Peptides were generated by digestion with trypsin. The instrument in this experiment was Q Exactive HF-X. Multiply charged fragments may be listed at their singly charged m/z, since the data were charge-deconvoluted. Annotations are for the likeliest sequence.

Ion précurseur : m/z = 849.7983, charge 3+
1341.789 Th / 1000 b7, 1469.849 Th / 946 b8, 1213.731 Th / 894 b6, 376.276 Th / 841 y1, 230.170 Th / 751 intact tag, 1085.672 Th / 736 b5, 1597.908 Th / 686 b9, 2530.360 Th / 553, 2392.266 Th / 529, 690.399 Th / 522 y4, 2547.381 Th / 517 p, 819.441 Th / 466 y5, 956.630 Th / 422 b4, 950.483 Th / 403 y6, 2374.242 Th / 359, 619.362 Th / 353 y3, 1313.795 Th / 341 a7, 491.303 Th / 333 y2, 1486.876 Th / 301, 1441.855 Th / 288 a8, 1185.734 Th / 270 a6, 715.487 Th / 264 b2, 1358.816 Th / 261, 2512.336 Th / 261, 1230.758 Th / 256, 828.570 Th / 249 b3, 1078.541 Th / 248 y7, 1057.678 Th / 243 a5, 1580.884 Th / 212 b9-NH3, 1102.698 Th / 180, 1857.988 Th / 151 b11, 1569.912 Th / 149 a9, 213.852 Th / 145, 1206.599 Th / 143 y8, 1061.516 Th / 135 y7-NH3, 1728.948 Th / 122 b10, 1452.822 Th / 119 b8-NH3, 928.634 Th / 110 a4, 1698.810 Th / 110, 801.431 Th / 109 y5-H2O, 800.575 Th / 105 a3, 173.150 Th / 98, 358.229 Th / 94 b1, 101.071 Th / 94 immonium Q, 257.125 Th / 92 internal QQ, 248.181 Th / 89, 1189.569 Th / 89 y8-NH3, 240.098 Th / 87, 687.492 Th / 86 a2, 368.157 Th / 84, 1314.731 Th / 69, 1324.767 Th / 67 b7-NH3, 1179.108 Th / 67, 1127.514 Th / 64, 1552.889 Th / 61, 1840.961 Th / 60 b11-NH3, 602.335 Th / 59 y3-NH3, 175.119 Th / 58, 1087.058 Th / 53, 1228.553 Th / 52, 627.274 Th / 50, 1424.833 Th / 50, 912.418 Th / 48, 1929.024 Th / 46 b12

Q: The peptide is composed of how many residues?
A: It contains 15 residues.

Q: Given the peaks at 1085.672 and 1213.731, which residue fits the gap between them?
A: The match is glutamine (Q): gap 128.059, residue mass 128.059.

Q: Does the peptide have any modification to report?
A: Yes, it bears a TMT 6/10/11-plex tag on the N-terminus, a TMT 6/10/11-plex tag on K2 and a TMT 6/10/11-plex tag on K15.

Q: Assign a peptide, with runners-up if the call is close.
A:
1. (+229.16)-QK(+229.16)LQEQQQQMEAQDK(+229.16) (confidence 99%)

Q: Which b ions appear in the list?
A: b1, b2, b3, b4, b5, b6, b7, b8, b9, b10, b11 and b12.

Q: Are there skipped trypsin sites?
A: The number of missed sites is 1: after K2.